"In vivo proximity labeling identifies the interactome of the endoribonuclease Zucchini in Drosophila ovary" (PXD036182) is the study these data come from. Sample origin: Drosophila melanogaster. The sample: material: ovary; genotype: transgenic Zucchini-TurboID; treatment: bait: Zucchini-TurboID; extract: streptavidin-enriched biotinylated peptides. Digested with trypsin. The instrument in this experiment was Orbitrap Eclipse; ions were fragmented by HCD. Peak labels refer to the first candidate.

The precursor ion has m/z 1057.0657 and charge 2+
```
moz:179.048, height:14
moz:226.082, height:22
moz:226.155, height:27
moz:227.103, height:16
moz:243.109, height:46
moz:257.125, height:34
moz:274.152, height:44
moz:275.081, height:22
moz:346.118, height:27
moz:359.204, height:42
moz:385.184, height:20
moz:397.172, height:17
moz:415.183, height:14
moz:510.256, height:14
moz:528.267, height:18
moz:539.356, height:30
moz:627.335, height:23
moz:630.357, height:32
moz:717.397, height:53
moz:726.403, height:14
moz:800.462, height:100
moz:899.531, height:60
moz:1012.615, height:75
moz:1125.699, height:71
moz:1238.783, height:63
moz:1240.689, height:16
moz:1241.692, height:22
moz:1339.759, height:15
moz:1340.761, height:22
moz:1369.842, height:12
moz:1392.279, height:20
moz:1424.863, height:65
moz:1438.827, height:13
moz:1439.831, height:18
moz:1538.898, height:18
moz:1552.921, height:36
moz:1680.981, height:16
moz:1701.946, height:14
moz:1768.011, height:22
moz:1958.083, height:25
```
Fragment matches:
y(8)	800.462
y(10)	1012.615
y(11)	1125.699
y(13)	1424.863
y(12)	1238.783
y(9)	899.531
y(3)	359.204
y(14)	1552.921
internal-QQ	257.125
y(6)	630.357
b(3)	346.118
b(2)	275.081
y(16)	1768.011
y(15)	1680.981
Rank 1: C(+57.02)NASQQWLLLVGISALPSR 0.99
Modifications: carbamidomethylation on C1; Precursor error: +0.9 ppm; Bonds covered: 12 of 18; Source protein: Clathrin heavy chain (Chc, P29742); Position in protein: 158-176; Taxon: Drosophila melanogaster; Measured neutral mass: 2112.117 Da; Order taken from the database: C1-N2, G12-I13, S14-L16, P17-R19